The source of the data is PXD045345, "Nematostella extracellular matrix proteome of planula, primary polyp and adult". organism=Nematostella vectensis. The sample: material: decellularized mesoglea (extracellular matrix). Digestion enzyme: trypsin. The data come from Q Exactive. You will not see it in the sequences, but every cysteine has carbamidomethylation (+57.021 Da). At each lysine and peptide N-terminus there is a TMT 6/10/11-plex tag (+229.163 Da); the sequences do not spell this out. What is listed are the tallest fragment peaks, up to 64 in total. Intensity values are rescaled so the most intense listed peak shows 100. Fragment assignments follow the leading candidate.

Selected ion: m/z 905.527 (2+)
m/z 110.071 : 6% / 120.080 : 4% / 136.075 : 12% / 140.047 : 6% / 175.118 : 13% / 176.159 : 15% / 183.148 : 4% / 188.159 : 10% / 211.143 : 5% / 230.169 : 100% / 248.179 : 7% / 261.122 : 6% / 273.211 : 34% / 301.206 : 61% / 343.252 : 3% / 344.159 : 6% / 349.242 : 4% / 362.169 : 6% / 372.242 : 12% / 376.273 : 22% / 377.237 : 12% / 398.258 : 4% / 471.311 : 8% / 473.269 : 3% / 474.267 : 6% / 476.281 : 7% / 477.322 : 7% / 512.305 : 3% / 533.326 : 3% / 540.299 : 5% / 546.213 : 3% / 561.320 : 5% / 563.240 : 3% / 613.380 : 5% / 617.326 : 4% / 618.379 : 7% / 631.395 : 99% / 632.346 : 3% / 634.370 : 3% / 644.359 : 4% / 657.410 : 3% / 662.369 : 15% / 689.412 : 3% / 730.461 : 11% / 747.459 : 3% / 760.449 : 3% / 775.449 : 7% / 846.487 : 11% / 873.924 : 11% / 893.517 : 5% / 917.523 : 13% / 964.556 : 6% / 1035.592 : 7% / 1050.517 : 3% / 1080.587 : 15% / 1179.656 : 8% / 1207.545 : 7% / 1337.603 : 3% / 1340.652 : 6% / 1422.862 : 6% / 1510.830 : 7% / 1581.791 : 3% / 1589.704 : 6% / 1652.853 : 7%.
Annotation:
m/z 230.169: intact tag
m/z 631.395: y4
m/z 301.206: b1
m/z 273.211: a1
m/z 376.273: y1
m/z 1080.587: b8
m/z 662.369: b4
m/z 917.523: b7
m/z 136.075: immonium Y
m/z 730.461: y5
m/z 846.487: b6
m/z 1179.656: b9
m/z 477.322: y2
m/z 775.449: b5
m/z 1035.592: y8
m/z 344.159: internal PYT-H2O
m/z 964.556: y7
m/z 261.122: internal PY
m/z 474.267: y7-NH3^2
m/z 362.169: internal PYT
m/z 613.380: y4-H2O
m/z 561.320: b3
m/z 893.517: y6
m/z 617.326: internal PYTIAA
m/z 644.359: b4-H2O
m/z 398.258: b2
m/z 533.326: a3
m/z 634.370: a4
m/z 747.459: a5
Rank 1: APYTIAAYVPGTK 0.99
Calculated mass: 1809.0442 Da | Explained intensity: 70% | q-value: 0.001 | Protein: Eukaryotic translation initiation factor 2A (NEMVEDRAFT_v1g243561, A7S8G4) | Position in protein: 180-192 | Measured neutral mass: 1809.039 Da